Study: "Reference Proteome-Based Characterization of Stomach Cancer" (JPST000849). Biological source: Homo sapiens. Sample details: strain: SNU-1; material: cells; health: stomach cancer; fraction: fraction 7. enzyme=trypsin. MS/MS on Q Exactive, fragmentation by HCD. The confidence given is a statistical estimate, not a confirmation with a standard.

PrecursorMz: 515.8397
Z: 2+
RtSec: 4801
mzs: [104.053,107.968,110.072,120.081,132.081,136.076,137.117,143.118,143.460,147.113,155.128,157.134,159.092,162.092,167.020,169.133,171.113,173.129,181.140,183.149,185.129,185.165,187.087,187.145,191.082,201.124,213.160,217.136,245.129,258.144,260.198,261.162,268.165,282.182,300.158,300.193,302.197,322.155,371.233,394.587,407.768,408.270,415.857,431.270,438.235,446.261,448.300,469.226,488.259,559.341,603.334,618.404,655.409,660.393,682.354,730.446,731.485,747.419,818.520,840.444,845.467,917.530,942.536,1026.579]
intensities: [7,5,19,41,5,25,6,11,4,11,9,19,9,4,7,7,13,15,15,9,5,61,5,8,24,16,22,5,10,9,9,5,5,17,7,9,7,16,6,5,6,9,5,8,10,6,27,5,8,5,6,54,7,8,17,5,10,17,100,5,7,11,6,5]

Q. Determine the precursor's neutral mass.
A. 1029.665 Da, i.e. (m/z − 1.00728) × 2.

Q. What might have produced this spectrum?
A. VLSIGLPVAR(+6), secure

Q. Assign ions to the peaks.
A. [(818.520, "y8"), (185.165, "a2"), (618.404, "y6"), (448.300, "y4"), (213.160, "b2"), (282.182, "b3-H2O"), (181.140, "y1"), (731.485, "y7"), (300.193, "b3"), (258.144, "int SIG"), (431.270, "y4-NH3"), (268.165, "int GLP")]

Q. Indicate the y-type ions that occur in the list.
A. y1, y4, y6, y7 and y8.